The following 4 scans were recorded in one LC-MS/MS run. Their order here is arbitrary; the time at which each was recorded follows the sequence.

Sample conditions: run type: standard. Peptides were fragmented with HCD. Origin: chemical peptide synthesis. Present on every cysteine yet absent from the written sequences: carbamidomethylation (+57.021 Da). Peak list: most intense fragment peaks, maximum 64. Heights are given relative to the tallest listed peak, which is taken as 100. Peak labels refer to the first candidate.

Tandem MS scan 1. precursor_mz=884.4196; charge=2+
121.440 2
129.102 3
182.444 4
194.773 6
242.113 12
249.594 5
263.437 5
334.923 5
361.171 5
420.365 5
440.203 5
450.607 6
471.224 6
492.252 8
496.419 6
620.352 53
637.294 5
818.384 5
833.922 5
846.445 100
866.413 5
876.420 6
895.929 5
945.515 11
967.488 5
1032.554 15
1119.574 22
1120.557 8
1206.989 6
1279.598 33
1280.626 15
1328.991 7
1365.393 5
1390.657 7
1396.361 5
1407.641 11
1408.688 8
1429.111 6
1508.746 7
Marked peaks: {"620.35": "y5", "846.45": "y7", "945.52": "y8", "1032.55": "y9", "1119.57": "y10", "1279.60": "y11", "1407.64": "y12", "1508.75": "y13", "361.17": "b4", "129.10": "y1-H2O", "1390.66": "y12-NH3", "242.11": "b3-H2O", "471.22": "b5-H2O"}
Proposed sequence: TSATQCSSVPEPRYGK
ID confidence: high
Competing matches: none close
Elution time: 20.6 minutes

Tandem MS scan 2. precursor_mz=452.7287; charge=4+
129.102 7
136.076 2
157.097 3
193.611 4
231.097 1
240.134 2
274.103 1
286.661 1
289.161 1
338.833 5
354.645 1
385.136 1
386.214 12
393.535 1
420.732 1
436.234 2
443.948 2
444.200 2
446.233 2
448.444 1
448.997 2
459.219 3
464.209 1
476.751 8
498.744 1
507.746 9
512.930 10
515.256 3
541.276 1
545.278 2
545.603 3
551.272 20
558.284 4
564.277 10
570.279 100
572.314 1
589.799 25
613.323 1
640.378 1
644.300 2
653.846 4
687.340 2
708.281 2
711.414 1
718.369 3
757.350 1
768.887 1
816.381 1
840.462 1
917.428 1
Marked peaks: {"289.16": "y2", "386.21": "y3", "193.61": "y3²⁺", "476.75": "y8²⁺", "541.28": "y9²⁺", "589.80": "y10²⁺", "393.54": "y10³⁺", "653.85": "y11²⁺", "436.23": "y11³⁺", "718.37": "y12²⁺", "768.89": "y13²⁺", "512.93": "y13³⁺", "551.27": "y14³⁺", "570.28": "y15³⁺", "157.10": "b2", "129.10": "a2", "231.10": "int TE", "274.10": "int GDT"}
Proposed sequence: VGDTEKPEPERSPPNR
ID confidence: high
Competing matches: none close
Elution time: 12.6 minutes

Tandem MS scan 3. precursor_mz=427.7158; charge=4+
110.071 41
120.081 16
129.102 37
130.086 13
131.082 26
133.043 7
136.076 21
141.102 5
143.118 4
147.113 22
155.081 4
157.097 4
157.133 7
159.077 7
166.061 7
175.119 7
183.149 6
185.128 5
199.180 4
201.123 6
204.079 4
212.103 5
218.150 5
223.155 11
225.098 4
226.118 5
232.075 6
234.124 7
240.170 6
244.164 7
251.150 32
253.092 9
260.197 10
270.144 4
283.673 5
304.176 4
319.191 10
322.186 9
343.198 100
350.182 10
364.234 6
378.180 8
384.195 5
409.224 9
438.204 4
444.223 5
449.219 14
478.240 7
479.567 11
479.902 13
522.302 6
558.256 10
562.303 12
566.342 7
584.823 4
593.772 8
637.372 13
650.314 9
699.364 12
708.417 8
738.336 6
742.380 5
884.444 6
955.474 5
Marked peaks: {"147.11": "y1", "218.15": "y2", "378.18": "y3", "449.22": "y4", "562.30": "y5", "699.36": "y6", "350.18": "y6²⁺", "884.44": "y8", "955.47": "y9", "478.24": "y9²⁺", "558.26": "y10²⁺", "593.77": "y11²⁺", "650.31": "y12²⁺", "479.57": "y13³⁺", "159.08": "b2", "409.22": "b4", "522.30": "b5", "444.22": "b13³⁺", "129.10": "y1-H2O", "130.09": "y1-NH3", "201.12": "y2-NH3", "131.08": "a2", "244.16": "a3", "322.19": "int ALH", "364.23": "int LHL", "110.07": "imm H", "133.04": "imm C(cam)", "479.90": "y13³⁺ M+1"}
Proposed sequence: SALHLACAGQHLACAK
ID confidence: high
Competing matches: none close
Elution time: 24.7 minutes

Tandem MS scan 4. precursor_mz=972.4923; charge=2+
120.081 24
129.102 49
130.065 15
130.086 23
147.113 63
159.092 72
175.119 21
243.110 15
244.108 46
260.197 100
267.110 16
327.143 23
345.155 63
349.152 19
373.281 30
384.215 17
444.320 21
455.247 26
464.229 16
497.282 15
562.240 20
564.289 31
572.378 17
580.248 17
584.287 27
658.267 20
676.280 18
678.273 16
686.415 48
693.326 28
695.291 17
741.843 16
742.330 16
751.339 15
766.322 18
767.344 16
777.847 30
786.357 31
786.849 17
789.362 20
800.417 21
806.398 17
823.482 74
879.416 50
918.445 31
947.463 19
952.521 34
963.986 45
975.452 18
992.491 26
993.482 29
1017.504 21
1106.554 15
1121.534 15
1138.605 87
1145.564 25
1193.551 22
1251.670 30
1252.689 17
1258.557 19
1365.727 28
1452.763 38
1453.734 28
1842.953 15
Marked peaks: {"147.11": "y1", "260.20": "y2", "373.28": "y3", "444.32": "y4", "572.38": "y5", "686.42": "y6", "823.48": "y7", "952.52": "y8", "1138.61": "y9", "1251.67": "y10", "1365.73": "y11", "1452.76": "y12", "800.42": "y13²⁺", "244.11": "b2", "345.16": "b3", "1258.56": "b10", "786.36": "b13²⁺", "129.10": "y1-H2O", "130.09": "y1-NH3", "327.14": "b3-H2O", "676.28": "b6-NH3", "789.36": "b7-NH3", "741.84": "b12-H2O²⁺", "742.33": "b12-NH3²⁺", "777.85": "b13-NH3²⁺", "963.99": "parent-NH3²⁺", "243.11": "int NQ", "267.11": "int EH", "349.15": "int FSN", "120.08": "imm F", "159.09": "imm W"}
Proposed sequence: WGTFSNLWEHNQAIIK
ID confidence: high
Competing matches: none close
Elution time: 44.4 minutes